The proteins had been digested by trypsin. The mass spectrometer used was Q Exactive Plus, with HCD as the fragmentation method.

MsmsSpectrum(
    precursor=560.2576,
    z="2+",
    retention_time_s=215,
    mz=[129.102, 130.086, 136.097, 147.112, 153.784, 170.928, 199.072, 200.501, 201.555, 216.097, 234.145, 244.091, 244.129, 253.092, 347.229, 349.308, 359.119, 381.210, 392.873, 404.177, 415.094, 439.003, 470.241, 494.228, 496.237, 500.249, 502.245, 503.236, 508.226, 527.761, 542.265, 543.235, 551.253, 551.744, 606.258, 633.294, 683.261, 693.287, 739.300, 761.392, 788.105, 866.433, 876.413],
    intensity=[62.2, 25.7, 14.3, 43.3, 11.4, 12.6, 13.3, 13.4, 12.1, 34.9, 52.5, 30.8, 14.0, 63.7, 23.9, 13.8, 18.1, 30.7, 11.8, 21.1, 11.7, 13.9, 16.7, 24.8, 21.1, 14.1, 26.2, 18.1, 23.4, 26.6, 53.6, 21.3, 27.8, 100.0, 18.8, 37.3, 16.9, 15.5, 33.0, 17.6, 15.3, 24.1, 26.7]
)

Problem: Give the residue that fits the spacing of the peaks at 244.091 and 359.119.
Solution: The gap amounts to 115.028; the matching residue is aspartate (D) at residue mass 115.027.

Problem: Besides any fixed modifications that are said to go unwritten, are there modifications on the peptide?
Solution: Negative.

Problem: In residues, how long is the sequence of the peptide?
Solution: Its length is 9 residues.

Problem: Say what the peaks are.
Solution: 147.112 is y1 | 234.145 is y2 | 381.210 is y3 | 496.237 is y4 | 633.294 is y5 | 761.392 is y6 | 876.413 is y7 | 503.236 is y8++ | 244.091 is b2 | 359.119 is b3 | 739.300 is b6 | 129.102 is y1-H2O | 130.086 is y1-NH3 | 494.228 is y8-H2O++ | 606.258 is b5-H2O | 216.097 is a2 | 551.253 is p-H2O++ | 551.744 is p-NH3++ | 244.129 is internal-DK | 253.092 is internal-HD

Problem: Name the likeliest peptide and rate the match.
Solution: NEDKHDFSK 99%

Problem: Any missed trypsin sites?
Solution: 1, after K4.

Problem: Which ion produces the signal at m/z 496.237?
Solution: m/z 496.237 is assigned as y4, that is, the last 4 residues (DFSK), charge 1+.

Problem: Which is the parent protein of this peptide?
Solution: 60S ribosomal protein L7a (AXG93_3825s1270, A0A176W861), residues 206 to 214 (not unique: other genes encoding it, 1).

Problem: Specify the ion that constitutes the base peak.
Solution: For m/z 551.744, the assignment is p-NH3++: the whole peptide after loss of ammonia.